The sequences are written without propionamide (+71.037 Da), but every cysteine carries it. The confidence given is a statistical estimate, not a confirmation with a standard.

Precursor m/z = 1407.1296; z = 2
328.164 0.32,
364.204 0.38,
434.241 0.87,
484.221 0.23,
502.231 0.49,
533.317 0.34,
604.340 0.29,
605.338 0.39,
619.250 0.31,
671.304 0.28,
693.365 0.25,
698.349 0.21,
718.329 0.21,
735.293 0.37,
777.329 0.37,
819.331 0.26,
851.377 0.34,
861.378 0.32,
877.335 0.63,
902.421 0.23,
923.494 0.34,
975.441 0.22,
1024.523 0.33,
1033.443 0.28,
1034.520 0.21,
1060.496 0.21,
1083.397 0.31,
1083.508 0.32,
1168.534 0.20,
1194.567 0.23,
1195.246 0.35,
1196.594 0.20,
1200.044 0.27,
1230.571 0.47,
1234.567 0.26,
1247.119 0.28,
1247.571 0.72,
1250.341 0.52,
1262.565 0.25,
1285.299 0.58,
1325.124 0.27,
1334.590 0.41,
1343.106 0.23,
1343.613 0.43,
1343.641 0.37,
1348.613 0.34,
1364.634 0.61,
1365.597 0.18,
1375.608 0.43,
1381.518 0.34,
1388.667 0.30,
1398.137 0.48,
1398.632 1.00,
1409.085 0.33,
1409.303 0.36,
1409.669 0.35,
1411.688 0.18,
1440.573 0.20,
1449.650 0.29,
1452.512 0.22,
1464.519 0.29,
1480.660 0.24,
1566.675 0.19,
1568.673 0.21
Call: GAGAASSTDSLDTLSN(deam)GPEGCM(ox)VAVATSR
Conf.: 50%
Not ruled out: GAGAASSTDSLDTLSN(deam)GP(ox)EGCMVAVATSR 25%
Localization is not certain.
Fragment assignments (top candidate): 328.164 b5+, 434.241 y4+, 484.221 b7-H2O+, 502.231 b7+, 604.340 y6+, 1033.443 b12+, 1200.044 y23++, 1234.567 y24-H2O++, 1247.571 b14+, 1334.590 b15+, 1343.106 y27++, 1343.613 y27++ isotope, 1364.634 y13+, 1398.137 parent-H2O++, 1398.632 parent-NH3++, 1449.650 b16+, 1566.675 y15+

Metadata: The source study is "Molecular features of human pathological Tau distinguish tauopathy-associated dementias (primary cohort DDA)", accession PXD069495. The sample was prepared from Homo sapiens. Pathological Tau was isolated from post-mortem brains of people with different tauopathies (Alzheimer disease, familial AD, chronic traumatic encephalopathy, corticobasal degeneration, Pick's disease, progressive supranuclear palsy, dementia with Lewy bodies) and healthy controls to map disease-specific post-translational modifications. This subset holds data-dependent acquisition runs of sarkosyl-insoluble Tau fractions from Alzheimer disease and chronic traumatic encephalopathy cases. Sample conditions: material: cerebral cortex; clinical group: Alzheimer disease; extract: sarkosyl-insoluble fraction. The digesting enzyme was trypsin. MS instrument: timsTOF Pro.